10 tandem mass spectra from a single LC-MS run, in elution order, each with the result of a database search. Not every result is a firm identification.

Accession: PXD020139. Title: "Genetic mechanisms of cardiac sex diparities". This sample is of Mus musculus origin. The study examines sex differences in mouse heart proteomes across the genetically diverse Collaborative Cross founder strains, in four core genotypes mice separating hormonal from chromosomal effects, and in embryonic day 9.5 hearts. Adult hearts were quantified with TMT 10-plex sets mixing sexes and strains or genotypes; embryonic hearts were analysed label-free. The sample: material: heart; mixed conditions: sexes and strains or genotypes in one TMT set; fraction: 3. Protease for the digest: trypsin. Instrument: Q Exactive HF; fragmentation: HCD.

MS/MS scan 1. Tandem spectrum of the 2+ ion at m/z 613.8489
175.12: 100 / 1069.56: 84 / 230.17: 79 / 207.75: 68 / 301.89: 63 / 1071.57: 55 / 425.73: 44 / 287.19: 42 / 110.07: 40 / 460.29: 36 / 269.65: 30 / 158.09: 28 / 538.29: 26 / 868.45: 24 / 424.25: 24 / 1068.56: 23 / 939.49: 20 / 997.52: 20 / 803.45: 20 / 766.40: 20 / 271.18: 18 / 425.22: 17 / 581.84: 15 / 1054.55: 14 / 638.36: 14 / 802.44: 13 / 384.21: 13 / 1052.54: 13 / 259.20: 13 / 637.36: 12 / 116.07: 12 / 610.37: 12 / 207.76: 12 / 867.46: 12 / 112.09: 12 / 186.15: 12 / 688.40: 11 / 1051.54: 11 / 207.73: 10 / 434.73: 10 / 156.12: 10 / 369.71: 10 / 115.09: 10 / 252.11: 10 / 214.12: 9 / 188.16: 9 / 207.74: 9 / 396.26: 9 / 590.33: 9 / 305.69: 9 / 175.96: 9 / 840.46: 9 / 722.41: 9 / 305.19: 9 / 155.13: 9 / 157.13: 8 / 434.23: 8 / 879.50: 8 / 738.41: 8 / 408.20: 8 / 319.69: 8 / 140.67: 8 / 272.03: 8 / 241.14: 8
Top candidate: [+229.1629]-GHNVETALR picked at isotope +1
Estimated probability: 99%
Fragment assignments:
175.12	y1
230.17	tag ion
425.73	b6-H2O++ isotope
287.19	b1
110.07	imm(H)
460.29	y4
158.09	y1-NH3
538.29	b3
868.45	b6 isotope
424.25	b2
939.49	y8
803.45	y7 isotope
766.40	b5
271.18	y2-NH3
425.22	b6-H2O++
638.36	b4 isotope
802.44	y7
259.20	a1
637.36	b4
867.46	b6
112.09	imm(R-NH3)
688.40	y6
434.73	b6++ isotope
396.26	a2
434.23	b6++
738.41	a5

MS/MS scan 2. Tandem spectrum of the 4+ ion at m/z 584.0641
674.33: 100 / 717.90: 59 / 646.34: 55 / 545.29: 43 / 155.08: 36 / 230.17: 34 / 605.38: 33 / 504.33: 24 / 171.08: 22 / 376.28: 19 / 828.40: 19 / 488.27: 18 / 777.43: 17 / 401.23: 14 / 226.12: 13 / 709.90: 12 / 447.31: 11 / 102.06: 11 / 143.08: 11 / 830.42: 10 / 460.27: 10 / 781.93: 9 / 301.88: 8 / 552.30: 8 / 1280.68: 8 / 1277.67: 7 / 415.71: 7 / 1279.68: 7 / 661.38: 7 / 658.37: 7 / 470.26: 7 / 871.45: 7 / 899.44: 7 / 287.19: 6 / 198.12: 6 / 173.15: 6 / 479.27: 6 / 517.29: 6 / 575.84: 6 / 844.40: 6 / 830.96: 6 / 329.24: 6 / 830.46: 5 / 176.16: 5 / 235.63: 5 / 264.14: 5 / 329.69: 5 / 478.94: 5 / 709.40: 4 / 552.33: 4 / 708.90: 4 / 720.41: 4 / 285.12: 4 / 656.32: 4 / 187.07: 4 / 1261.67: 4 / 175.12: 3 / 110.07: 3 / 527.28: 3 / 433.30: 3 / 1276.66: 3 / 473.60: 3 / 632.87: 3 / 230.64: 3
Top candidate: none found

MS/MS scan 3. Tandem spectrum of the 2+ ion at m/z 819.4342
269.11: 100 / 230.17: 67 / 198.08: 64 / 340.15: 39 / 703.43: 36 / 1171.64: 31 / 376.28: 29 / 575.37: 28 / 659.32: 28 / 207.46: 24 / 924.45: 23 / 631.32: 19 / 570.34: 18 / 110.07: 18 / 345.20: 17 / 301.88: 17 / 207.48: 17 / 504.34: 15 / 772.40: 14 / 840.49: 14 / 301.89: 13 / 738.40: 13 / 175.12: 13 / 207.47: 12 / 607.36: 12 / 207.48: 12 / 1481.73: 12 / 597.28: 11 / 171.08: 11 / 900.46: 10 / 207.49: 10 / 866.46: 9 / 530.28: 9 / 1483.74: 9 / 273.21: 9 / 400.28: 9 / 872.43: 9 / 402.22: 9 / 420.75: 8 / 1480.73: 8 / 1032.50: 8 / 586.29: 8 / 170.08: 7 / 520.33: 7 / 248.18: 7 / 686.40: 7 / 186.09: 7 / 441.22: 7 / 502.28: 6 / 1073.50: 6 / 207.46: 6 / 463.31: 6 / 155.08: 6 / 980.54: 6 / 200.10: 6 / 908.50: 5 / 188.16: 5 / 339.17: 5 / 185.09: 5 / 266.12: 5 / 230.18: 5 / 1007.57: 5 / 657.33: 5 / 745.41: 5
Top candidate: [+229.1629]-N[+0.9840]GQEIQMSGSK[+229.1629]
Estimated probability: 99%
Fragment assignments:
230.17	tag ion
376.28	y1
659.32	b4
631.32	a4
345.20	b1
772.40	b5
738.40	y5
607.36	y4
900.46	b6
866.46	y6
530.28	b3
402.22	b2
520.33	y3
502.28	a3
463.31	y2

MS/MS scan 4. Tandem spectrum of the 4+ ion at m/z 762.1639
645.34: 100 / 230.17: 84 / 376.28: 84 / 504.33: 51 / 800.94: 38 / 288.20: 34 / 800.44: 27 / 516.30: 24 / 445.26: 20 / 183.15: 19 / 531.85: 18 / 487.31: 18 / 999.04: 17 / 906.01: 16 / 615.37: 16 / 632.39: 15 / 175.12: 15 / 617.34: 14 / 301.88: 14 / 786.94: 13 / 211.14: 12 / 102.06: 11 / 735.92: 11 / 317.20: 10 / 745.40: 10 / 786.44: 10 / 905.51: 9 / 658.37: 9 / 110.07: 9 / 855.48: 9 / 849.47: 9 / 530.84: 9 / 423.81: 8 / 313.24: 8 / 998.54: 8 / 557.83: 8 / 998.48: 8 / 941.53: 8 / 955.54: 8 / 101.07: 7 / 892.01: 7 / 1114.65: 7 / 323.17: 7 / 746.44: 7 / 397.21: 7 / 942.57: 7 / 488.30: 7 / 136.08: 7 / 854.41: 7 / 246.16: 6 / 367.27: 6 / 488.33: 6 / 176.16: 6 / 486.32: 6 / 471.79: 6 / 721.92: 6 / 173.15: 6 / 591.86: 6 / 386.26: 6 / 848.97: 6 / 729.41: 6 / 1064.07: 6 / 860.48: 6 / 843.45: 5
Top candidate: [+229.1629]-SQAEPLSGNK[+229.1629]EPLADTSNNQQK[+229.1629] picked at isotope +2
Estimated probability: 99%
Fragment assignments:
645.34	b4
230.17	tag ion
376.28	y1
504.33	y2
800.94	b11++ isotope
800.44	b11++
516.30	b3
445.26	b2
183.15	internal-PL-CO
487.31	y2-NH3
999.04	b15++ isotope
906.01	b13++ isotope
615.37	y3-NH3
632.39	y3
617.34	a4
211.14	internal-PL
102.06	imm(E)
735.92	b10++
317.20	b1
905.51	b13++
658.37	internal-GNK[+229.1629]E
855.48	b6
849.47	b12++ isotope
998.54	b15++
101.07	imm(Q)
746.44	y4
397.21	internal-PLAD
488.30	a3
486.32	y2-H2O
848.97	b12++
729.41	y4-NH3
860.48	y5
843.45	y19+++

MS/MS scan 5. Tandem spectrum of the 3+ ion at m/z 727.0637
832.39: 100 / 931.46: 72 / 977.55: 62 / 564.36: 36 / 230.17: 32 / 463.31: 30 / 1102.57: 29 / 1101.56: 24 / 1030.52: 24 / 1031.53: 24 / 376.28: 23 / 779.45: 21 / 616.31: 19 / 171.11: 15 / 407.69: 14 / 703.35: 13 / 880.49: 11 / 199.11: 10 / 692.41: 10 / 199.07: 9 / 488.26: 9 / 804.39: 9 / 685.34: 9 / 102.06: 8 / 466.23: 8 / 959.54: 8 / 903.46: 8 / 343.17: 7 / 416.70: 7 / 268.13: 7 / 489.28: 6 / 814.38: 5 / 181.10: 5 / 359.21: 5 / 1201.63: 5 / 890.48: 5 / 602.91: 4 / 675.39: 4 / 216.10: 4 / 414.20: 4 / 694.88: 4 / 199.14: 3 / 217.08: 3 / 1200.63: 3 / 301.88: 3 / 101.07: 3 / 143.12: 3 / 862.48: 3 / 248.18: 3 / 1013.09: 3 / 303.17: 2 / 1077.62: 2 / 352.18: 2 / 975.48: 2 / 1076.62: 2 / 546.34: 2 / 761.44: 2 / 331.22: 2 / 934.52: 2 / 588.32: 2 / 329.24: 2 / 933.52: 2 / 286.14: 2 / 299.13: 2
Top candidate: [+229.1629]-EEQSEVVAVPTSQTSK[+229.1629] picked at isotope +2
Estimated probability: 99%
Fragment assignments:
832.39	b5
931.46	b6
977.55	y7
564.36	y3
230.17	tag ion
463.31	y2
1102.57	b8 isotope
1101.56	b8
1030.52	b7
1031.53	b7 isotope
376.28	y1
779.45	y5
616.31	b3
171.11	internal-VA
703.35	b4
880.49	y6
199.11	internal-PT
692.41	y4
199.07	internal-SE-H2O
488.26	b2
804.39	a5
685.34	b4-H2O
102.06	imm(E)
959.54	y7-H2O
903.46	a6
268.13	internal-PTS-H2O
489.28	y7++
814.38	b5-H2O
181.10	internal-PT-H2O
359.21	b1
1201.63	b9 isotope
675.39	y4-NH3
216.10	internal-QS
414.20	internal-PTSQ
199.14	internal-VV
217.08	internal-SE
1200.63	b9
101.07	imm(Q)
143.12	internal-VA-CO
862.48	y6-H2O
1077.62	y8 isotope
1076.62	y8
546.34	y3-H2O
761.44	y5-H2O
331.22	a1
588.32	a3
286.14	internal-PTS

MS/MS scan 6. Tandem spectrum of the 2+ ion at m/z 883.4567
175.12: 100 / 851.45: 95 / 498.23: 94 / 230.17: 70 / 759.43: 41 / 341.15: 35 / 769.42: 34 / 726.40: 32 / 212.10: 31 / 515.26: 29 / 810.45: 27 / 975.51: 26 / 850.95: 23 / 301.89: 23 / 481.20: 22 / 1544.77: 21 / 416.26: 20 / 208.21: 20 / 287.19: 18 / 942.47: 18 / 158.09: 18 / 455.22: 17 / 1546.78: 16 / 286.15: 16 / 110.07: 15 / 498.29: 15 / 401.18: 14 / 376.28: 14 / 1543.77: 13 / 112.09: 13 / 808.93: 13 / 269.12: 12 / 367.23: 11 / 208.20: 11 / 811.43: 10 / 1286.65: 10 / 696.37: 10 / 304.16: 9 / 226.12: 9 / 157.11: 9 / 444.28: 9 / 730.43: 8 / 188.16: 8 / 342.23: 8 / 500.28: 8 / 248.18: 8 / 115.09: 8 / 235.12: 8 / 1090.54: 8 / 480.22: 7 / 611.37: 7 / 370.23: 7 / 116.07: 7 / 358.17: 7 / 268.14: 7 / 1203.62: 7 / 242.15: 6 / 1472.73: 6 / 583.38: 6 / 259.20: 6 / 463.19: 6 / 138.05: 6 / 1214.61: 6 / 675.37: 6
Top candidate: [+229.1629]-GM[+15.9949]QIDTDTLEIQR picked at isotope +1
Estimated probability: 99%
Fragment assignments:
175.12	y1
851.45	precursor-CH4SO++ isotope
230.17	tag ion
759.43	y6
726.40	b5-CH4SO
975.51	y8
850.95	precursor-CH4SO++
416.26	y3
287.19	b1
942.47	b7-CH4SO
158.09	y1-NH3
286.15	y2-NH3
498.29	b3-CH4SO
112.09	imm(R-NH3)
157.11	y1-H2O
1090.54	y9
611.37	b4-CH4SO
370.23	b2-CH4SO
1203.62	y10
259.20	a1
675.37	b4

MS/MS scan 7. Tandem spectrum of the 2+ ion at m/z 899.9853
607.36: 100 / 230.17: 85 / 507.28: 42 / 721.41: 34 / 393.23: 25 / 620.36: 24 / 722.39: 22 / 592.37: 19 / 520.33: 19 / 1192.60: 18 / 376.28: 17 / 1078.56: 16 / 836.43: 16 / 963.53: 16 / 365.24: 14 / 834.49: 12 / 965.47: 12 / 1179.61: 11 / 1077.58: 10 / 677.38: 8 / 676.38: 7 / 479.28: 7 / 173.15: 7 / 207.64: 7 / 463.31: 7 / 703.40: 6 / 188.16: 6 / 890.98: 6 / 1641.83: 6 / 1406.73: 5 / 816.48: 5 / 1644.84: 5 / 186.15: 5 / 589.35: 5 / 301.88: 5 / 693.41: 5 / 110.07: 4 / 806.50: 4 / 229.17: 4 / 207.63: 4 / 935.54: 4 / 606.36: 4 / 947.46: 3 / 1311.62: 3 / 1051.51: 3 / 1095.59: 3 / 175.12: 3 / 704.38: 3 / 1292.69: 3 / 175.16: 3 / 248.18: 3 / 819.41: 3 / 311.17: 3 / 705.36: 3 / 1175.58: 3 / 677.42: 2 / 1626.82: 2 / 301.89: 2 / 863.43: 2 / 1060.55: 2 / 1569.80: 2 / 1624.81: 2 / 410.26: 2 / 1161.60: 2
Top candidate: [+229.1629]-YNLTLENN[+0.9840]SGSK[+229.1629]
Estimated probability: 99%
Fragment assignments:
607.36	y4
230.17	tag ion
507.28	b2
721.41	b4
393.23	b1
620.36	b3
722.39	y5
592.37	a3
520.33	y3
1192.60	b8
376.28	y1
1078.56	y8
836.43	y6
963.53	b6
365.24	a1
834.49	b5
965.47	y7
1179.61	y9
1077.58	b7
479.28	a2
463.31	y2
703.40	b4-H2O
890.98	precursor-H2O++
1406.73	y11
816.48	b5-H2O
589.35	y4-H2O
693.41	a4
806.50	a5
935.54	a6
947.46	y7-H2O
704.38	b4-NH3
1292.69	y10
819.41	y6-NH3
705.36	y5-NH3
1175.58	b8-NH3
1060.55	b7-NH3
1161.60	y9-H2O

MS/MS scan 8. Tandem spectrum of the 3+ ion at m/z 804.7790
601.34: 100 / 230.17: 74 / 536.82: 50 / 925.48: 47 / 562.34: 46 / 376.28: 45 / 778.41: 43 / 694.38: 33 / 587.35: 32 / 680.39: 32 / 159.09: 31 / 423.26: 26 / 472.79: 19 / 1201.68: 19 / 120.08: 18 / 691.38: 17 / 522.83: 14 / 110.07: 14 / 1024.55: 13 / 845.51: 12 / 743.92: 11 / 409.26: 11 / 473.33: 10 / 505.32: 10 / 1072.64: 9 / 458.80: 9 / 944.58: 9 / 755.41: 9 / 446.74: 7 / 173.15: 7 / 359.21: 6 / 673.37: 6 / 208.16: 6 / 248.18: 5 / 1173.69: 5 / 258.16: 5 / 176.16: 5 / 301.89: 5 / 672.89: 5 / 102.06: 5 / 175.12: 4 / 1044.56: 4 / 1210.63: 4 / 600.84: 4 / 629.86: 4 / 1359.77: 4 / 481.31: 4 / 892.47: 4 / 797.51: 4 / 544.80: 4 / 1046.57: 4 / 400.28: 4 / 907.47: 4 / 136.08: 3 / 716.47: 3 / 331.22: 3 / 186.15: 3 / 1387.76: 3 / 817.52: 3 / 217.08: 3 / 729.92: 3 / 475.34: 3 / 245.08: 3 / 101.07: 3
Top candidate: [+229.1629]-EK[+229.1629]EVQEWVFSEGEK[+229.1629] picked at isotope +1
Estimated probability: 99%
Fragment assignments:
601.34	b6++
230.17	tag ion
536.82	b5++
925.48	y6
562.34	y3
376.28	y1
778.41	y5
694.38	b7++
159.09	imm(W)
423.26	b3++
472.79	b4++
1201.68	b6
120.08	imm(F)
691.38	y4
1024.55	y7
845.51	b3
743.92	b8++
505.32	y2
1072.64	b5
944.58	b4
359.21	b1
673.37	y4-H2O
1173.69	a6
102.06	imm(E)
1210.63	y8
1359.77	a7
907.47	y6-H2O
716.47	b2
331.22	a1
1387.76	b7
817.52	a3
217.08	internal-SE
101.07	imm(Q)

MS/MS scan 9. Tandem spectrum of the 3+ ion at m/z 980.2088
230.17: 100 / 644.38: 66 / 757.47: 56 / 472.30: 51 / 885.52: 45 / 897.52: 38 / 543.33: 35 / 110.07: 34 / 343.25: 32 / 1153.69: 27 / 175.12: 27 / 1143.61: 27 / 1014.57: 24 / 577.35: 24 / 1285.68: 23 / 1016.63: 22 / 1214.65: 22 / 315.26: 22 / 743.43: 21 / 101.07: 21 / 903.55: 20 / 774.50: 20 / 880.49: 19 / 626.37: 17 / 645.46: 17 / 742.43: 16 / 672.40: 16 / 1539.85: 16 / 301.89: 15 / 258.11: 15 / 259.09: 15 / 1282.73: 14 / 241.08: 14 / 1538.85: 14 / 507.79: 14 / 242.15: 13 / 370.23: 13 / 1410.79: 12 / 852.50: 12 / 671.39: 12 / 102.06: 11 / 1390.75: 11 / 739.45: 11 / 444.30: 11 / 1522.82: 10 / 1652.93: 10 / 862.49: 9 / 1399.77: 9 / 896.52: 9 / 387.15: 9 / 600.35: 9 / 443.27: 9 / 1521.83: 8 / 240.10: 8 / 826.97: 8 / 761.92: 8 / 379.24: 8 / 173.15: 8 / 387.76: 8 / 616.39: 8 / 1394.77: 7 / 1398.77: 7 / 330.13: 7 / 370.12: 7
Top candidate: [+229.1629]-LEATLQEEAAIQQEHLEELK[+229.1629]R picked at isotope +2
Estimated probability: 80%
Other candidates: [+229.1629]-LEATLQEEAAIQ[+0.9840]QEHLEELK[+229.1629]R picked at isotope +1, 15%
Deamidation and a 13C precursor both add about 1 Da.
Fragment assignments (first sequence):
230.17	tag ion
644.38	b4
757.47	b5
472.30	b2
885.52	b6
543.33	b3
110.07	imm(H)
343.25	b1
1153.69	y7
175.12	y1
1143.61	b8
1014.57	b7
577.35	y7++
1285.68	b10
1016.63	y6
1214.65	b9
315.26	a1
101.07	imm(Q)
903.55	y5
774.50	y4
626.37	b4-H2O
645.46	y3
1539.85	y10 isotope
258.11	internal-QE
259.09	internal-EE
1282.73	y8
241.08	internal-EE-H2O
1538.85	y10
242.15	internal-LQ
1410.79	y9
102.06	imm(E)
739.45	b5-H2O
444.30	a2
1522.82	y10-NH3 isotope
1399.77	b11 isotope
387.15	internal-QEE
1521.83	y10-NH3
240.10	internal-QE-H2O
387.76	y4++
616.39	a4
1398.77	b11
330.13	internal-EEA

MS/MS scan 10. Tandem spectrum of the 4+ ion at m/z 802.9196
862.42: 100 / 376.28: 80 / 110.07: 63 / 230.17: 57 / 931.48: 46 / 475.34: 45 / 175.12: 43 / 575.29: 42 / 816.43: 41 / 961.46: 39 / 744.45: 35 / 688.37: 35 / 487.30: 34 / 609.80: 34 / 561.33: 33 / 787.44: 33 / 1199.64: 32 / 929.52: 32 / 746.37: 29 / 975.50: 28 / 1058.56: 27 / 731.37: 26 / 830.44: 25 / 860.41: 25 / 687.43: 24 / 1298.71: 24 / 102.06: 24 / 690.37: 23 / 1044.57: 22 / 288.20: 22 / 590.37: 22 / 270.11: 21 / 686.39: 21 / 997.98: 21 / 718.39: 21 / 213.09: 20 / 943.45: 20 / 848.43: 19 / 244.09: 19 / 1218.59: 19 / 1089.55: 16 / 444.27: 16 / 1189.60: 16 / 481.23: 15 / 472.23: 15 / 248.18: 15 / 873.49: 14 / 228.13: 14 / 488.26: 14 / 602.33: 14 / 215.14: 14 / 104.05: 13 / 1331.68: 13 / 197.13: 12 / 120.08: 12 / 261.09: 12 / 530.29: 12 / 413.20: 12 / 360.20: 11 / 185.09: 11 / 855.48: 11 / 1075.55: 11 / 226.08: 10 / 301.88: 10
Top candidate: [+229.1629]-VDLETPSLDVHMESPDINIEGPDVK[+229.1629] picked at isotope +1
Estimated probability: 98%
Fragment assignments:
376.28	y1
110.07	imm(H)
230.17	tag ion
475.34	y2
744.45	y5
787.44	b5
1199.64	b9
687.43	y4
1298.71	b10
102.06	imm(E)
590.37	y3
270.11	internal-GPD
686.39	b4
997.98	b16++
718.39	b11++
848.43	b13++
444.27	b2
873.49	y6
104.05	imm(M)
413.20	internal-PSLD
855.48	y6-H2O